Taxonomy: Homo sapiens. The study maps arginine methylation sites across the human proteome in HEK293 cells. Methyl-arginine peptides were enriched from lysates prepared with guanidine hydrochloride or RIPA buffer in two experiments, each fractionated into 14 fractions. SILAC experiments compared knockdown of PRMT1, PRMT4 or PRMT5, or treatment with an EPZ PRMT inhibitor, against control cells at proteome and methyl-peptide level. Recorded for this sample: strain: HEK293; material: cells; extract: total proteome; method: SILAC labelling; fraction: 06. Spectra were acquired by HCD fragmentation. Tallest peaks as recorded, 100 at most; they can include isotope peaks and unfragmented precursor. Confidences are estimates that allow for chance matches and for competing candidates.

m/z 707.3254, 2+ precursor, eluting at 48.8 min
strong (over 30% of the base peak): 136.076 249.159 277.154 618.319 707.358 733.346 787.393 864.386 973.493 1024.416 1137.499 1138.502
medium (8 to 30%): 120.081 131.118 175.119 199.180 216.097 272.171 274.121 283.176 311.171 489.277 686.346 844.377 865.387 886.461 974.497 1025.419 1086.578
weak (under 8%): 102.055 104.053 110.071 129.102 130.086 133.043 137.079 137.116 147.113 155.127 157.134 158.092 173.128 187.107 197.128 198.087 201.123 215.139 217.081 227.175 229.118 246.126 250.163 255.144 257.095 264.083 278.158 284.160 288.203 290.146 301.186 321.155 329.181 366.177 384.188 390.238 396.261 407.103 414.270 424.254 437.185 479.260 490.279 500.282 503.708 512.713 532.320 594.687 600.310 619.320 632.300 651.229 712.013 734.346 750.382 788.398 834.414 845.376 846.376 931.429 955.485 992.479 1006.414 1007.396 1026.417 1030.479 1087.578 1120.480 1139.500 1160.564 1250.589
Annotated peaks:
175.119  y1
288.203  y2
489.277  y4
618.319  y5
733.346  y6
864.386  y7
1024.416  y8
512.713  y8²⁺
1137.499  y9
1250.589  y10
277.154  b2
390.238  b3
158.092  y1-NH3
600.310  y5-H2O
846.376  y7-H2O
1006.414  y8-H2O
1007.396  y8-NH3
503.708  y8-H2O²⁺
1120.480  y9-NH3
249.159  a2
199.180  internal-IL-CO
217.081  internal-ES
227.175  internal-IL
246.126  internal-LC(+57.02)-CO
274.121  internal-LC(+57.02)
407.103  internal-C(+57.02)MD
102.055  E immonium
104.053  M immonium
133.043  C(cam) immonium
136.076  Y immonium
137.079  Y immonium M+1
250.163  a2 M+1
278.158  b2 M+1
490.279  y4 M+1
619.320  y5 M+1
734.346  y6 M+1
865.387  y7 M+1
1025.419  y8 M+1
1026.417  y8 M+2
1138.502  y9 M+1
1139.500  y9 M+2
Hits:
  YILC(+57.02)MDESNLR - high
Modified residues: carbamidomethylation on C4 | Chemical formula: C59H96N16O20S2 | Calculated monoisotopic mass: 1412.6428 Da | Bonds covered: 9 of 10 | Protein's organism: Homo sapiens | Neutral mass: 1412.636 Da | Order taken from the database: S8-N9